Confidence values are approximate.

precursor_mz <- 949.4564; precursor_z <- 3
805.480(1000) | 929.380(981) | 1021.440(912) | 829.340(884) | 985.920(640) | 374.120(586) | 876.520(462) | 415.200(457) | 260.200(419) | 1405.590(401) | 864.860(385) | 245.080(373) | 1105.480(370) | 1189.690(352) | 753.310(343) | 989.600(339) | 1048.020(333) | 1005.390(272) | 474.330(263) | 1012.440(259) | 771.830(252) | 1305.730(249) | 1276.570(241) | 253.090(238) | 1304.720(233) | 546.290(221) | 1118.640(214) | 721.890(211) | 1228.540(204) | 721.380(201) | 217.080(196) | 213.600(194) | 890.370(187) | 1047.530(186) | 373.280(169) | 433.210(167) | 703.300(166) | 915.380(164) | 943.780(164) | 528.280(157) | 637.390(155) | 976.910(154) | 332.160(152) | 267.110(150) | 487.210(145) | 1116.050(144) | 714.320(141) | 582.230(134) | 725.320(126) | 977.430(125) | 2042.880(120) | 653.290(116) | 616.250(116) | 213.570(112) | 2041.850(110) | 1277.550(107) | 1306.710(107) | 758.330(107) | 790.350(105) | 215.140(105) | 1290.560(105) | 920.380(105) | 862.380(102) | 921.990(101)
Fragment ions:
  215.14 internal TL
  217.08 a2
  245.08 b2
  260.20 y2
  267.11 internal EH
  332.16 internal PAY
  373.28 y3
  374.12 b3
  433.21 internal PAYT
  474.33 y4
  487.21 b4
  546.29 internal PAYTL
  582.23 b10++
  616.25 b5
  637.39 y5
  703.30 b12++
  721.38 y13++
  753.31 b6
  771.83 b13++
  805.48 y7
  829.34 b14++
  864.86 b15++
  876.52 y8
  890.37 b7
  920.38 b16-H2O++
  929.38 b16++
  943.78 precursor-NH3+++
  976.91 b17-H2O++
  985.92 b17++
  989.60 y9
  1005.39 b8
  1012.44 b18-H2O++
  1021.44 b18++
  1047.53 y19++
  1105.48 b20++
  1116.05 y20++
  1118.64 y10
  1189.69 y11
  1228.54 b22-H2O++
  1304.72 y12
  1305.73 y12 isotope
  1405.59 b12
  2041.85 b18
Peptide call: DEELEHHDTGLEHDAELAPAYTLLK
ID confidence: 0.99
Calculated mass: 2845.3406 Da
Precursor error: +2.4 ppm
Matched intensity: 80%
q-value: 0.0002
Species: Rattus norvegicus
Residues whose order the peaks leave open: D1-E2, T9-G10, L11-E12, P19-A20, L24-K25

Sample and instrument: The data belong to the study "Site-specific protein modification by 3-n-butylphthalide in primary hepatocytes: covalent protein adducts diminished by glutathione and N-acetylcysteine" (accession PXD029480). Sample species: Rattus norvegicus. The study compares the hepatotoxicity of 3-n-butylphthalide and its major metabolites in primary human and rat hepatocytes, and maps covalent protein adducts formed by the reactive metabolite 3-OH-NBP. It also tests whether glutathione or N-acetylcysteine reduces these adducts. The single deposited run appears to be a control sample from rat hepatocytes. Peptides were generated by digestion with trypsin. Source instrument: Q Exactive HF-X.